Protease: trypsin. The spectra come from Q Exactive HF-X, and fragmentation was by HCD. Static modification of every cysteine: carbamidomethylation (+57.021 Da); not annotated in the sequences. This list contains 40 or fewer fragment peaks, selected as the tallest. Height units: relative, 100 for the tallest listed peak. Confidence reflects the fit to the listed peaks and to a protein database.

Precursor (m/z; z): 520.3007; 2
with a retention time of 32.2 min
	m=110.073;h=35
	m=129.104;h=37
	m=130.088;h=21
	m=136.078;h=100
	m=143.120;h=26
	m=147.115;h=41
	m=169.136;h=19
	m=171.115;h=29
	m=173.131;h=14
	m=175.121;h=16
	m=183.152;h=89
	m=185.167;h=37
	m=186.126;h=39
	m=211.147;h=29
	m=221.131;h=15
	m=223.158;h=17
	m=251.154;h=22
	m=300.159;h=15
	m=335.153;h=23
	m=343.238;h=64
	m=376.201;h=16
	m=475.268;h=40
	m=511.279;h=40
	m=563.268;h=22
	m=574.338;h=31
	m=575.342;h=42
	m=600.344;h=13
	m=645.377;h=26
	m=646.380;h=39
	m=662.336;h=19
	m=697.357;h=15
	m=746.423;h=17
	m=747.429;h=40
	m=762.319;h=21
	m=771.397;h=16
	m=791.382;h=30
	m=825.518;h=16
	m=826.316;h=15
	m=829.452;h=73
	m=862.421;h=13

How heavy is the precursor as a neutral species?
1038.587 Da, calculated as (m/z − 1.00728) × 2.

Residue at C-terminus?
Lysine (K).

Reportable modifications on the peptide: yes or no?
Negative.

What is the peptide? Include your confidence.
PITQAADPVK
Conf.: 99%

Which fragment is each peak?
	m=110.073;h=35 ?
	m=129.104;h=37 y1-H2O
	m=130.088;h=21 y1-NH3
	m=136.078;h=100 ?
	m=143.120;h=26 ?
	m=147.115;h=41 y1
	m=169.136;h=19 ?
	m=171.115;h=29 ?
	m=173.131;h=14 ?
	m=175.121;h=16 ?
	m=183.152;h=89 a2
	m=185.167;h=37 ?
	m=186.126;h=39 ?
	m=211.147;h=29 b2
	m=221.131;h=15 ?
	m=223.158;h=17 ?
	m=251.154;h=22 ?
	m=300.159;h=15 ?
	m=335.153;h=23 ?
	m=343.238;h=64 y3
	m=376.201;h=16 ?
	m=475.268;h=40 ?
	m=511.279;h=40 ?
	m=563.268;h=22 ?
	m=574.338;h=31 ?
	m=575.342;h=42 ?
	m=600.344;h=13 y6
	m=645.377;h=26 ?
	m=646.380;h=39 ?
	m=662.336;h=19 ?
	m=697.357;h=15 b7
	m=746.423;h=17 ?
	m=747.429;h=40 ?
	m=762.319;h=21 ?
	m=771.397;h=16 ?
	m=791.382;h=30 ?
	m=825.518;h=16 ?
	m=826.316;h=15 ?
	m=829.452;h=73 y8
	m=862.421;h=13 ?

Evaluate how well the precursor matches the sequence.
Expected m/z 520.2928; deviation +15.3 ppm.